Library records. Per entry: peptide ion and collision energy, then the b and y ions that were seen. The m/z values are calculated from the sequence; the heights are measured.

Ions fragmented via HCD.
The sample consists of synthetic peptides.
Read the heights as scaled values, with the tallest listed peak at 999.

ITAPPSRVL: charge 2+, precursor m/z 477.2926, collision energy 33
132.102	30	y1
215.139	140	b2
286.176	100	b3
334.708	999	y6^2
474.303	50	y4
571.356	949	y5
668.409	999	y6
739.446	649	y7
822.483	20	b8
840.494	300	y8

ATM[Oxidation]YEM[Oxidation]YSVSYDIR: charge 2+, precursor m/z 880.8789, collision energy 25
173.092	30	b2
175.119	150	y1
288.203	280	y2
320.127	360	b3
403.230	360	y3
483.191	130	b4
566.293	280	y4
612.233	150	b5
653.325	999	y5
721.319	30	y11^2
752.394	320	y6
759.269	170	b6
794.837	290	y12^2
839.426	749	y7
845.360	90	y13^2
922.332	130	b7
1002.489	539	y8
1009.364	70	b8
1108.433	50	b9
1149.525	480	y9
1195.465	30	b10
1278.567	380	y10
1441.630	420	y11
1473.555	20	b12
1586.639	10	b13
1588.666	30	y12

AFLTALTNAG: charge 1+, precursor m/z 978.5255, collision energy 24
219.113	40	b2
261.119	40	y3
332.197	60	b3
362.167	60	y4
433.245	90	b4
475.251	180	y5
504.282	509	b5
546.288	100	y6
617.366	609	b6
647.336	130	y7
718.413	380	b7
760.420	50	y8
832.456	170	b8
903.493	999	b9

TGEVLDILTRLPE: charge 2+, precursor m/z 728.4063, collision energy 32
159.076	210	b2
245.113	869	y2
288.119	849	b3
358.197	100	y3
387.187	380	b4
500.271	140	b5
514.298	160	y4
549.811	120	b10^2
615.346	350	y5
728.430	999	y6
841.514	350	y7
956.541	789	y8
1069.625	689	y9
1098.615	240	b10
1168.694	190	y10
1211.699	390	b11
1297.736	30	y11

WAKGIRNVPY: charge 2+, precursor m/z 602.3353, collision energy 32
182.081	100	y1
258.124	80	b2
279.134	999	y2
378.202	10	y3
386.219	10	b3
413.738	30	b7^2
443.240	20	b4
463.272	80	b8^2
473.777	270	y8^2
509.296	100	y9^2
511.798	60	b9^2
648.346	50	y5
712.425	20	b6
761.430	40	y6
818.452	440	y7
826.468	60	b7
925.537	250	b8
946.547	260	y8
1017.584	150	y9